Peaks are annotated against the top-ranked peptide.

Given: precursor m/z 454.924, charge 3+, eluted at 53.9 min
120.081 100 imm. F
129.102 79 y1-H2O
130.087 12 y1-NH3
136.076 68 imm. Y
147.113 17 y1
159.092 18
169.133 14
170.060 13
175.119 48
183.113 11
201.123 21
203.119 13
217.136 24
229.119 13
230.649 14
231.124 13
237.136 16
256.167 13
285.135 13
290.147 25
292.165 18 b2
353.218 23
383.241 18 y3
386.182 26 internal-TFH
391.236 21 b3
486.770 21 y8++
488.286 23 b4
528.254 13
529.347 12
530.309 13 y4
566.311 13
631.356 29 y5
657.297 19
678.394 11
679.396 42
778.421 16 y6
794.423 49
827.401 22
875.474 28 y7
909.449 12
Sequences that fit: {"YKVPPFTFHVK": "high"}
Modifications: none; Formula: C69H99N15O14; Intensity explained: 50%; Bonds covered: 8 of 10; Protein match: Caveolae-associated protein 1 (CAVIN1, Q6NZI2)

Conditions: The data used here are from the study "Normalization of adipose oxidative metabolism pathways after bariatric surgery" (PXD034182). Derived from Homo sapiens. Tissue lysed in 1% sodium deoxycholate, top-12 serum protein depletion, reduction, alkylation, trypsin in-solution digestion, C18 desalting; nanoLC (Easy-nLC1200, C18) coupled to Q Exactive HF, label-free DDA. Sample details: material: subcutaneous abdominal adipose tissue; clinical group: morbid obesity; time: baseline (at surgery). The proteins underwent trypsin digestion. Measured on Q Exactive HF (HCD).